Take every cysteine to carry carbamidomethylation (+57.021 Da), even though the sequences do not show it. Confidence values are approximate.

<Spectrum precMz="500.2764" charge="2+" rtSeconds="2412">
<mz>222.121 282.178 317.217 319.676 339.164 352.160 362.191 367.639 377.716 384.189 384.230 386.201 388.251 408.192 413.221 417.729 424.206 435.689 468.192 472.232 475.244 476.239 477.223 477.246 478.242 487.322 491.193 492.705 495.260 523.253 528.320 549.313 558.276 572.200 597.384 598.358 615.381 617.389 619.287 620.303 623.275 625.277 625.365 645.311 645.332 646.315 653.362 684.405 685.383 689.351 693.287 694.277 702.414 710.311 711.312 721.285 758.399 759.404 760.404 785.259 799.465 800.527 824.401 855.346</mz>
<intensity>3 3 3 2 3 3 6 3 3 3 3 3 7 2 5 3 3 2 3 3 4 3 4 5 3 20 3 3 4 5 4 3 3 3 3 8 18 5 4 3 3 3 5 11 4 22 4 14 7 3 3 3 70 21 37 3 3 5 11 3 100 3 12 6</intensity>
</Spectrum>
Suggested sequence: EAPSQVAGLK [almost certain, 99%]
Calculated mass: 998.5397 Da
Matched intensity: 48%
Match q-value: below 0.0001
Protein's organism: Schizosaccharomyces pombe
Observed mass: 998.538 Da
Residues the ladder does not order: E1-A2, G8-K10
Fragment matches:
ion	m/z
y3	317.217
y4	388.251
y5	487.322
y6	615.381
y7	702.414
y8	799.465
y6-NH3	598.358
y7-H2O	684.405
y7-NH3	685.383
internal APSQ	384.189
internal SQVA	386.201

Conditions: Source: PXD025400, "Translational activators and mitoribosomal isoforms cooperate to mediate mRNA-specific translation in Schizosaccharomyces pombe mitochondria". Biological source: Schizosaccharomyces pombe 927. The study identifies translational activators (Cbp7, Cbp8) and partners controlling Cytb and Cox1 synthesis in fission yeast mitochondria. cMyc-tagged Cbp7, Mrh5 and Ppr4 were immunoprecipitated from mitochondrial extracts, with an untagged wild type as control, and co-purifying proteins were identified by LC-MS/MS. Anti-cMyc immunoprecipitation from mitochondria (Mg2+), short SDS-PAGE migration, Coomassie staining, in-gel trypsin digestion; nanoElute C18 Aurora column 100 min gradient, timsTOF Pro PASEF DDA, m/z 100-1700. Experimental condition: material: mitochondria; extract: anti-cMyc immunoprecipitate. Proteins were subjected to digestion with trypsin. Instrument | timsTOF Pro.